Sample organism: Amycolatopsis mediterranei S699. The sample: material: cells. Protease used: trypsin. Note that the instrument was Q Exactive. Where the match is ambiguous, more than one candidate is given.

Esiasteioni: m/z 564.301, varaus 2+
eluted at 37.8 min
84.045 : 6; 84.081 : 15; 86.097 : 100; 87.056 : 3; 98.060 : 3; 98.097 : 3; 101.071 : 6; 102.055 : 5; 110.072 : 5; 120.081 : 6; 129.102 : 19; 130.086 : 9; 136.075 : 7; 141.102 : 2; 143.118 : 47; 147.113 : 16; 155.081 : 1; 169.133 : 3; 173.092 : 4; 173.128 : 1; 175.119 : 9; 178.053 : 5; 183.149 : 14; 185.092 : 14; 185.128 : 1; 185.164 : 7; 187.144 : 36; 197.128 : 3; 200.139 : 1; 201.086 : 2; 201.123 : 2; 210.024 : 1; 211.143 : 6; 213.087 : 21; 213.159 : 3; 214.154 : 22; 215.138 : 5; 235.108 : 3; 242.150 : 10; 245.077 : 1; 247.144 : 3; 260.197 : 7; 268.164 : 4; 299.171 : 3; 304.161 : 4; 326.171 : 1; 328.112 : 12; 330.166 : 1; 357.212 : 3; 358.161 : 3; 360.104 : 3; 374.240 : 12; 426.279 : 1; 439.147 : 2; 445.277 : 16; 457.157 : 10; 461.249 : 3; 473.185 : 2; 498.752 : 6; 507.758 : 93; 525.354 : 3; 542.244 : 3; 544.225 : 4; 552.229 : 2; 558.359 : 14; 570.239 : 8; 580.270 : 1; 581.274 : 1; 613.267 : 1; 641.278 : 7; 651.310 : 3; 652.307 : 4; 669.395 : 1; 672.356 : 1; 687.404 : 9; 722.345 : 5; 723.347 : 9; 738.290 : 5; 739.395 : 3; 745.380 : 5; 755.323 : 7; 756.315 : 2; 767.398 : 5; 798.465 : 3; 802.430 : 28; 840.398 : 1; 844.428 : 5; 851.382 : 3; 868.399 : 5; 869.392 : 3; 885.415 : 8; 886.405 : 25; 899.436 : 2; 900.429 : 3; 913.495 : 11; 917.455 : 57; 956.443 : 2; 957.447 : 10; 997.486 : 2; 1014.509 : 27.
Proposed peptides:
  IPDDELANLK, confident, 99%
PTMs: none; Chemical formula: C49H82N12O18; Calculated monoisotopic mass: 1126.5870 Da; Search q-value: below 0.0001; Protein match: Acyl carrier protein (acpP, A0A9R0NU02); Residues: 58-67
Assignments:
ion	m/z
y(1)	147.113
y(2)	260.197
y(3)	374.240
y(4)	445.277
y(5)	558.359
y(6)	687.404
y(7)	802.430
y(8)	917.455
y(9)	1014.509
y(9)++	507.758
b(2)	211.143
b(3)	326.171
b(5)	570.239
b(8)	868.399
y(1)-H2O	129.102
y(1)-NH3	130.086
y(3)-NH3	357.212
y(6)-H2O	669.395
y(8)-NH3	900.429
y(9)-NH3	997.486
y(9)-H2O++	498.752
b(5)-H2O	552.229
b(8)-NH3	851.382
a(2)	183.149
a(5)	542.244
int. PD-CO	185.092
int. LA	185.128
int. PD	213.087
int. DE	245.077
int. LAN	299.171
int. PDD	328.112
int. DEL	358.161
int. DDE	360.104
int. PDDE	457.157
int. DDEL	473.185
int. PDDELA	641.278
imm. E-H2O	84.045
imm. K-NH3	84.081
imm. L/I	86.097
imm. N	87.056
imm. E	102.055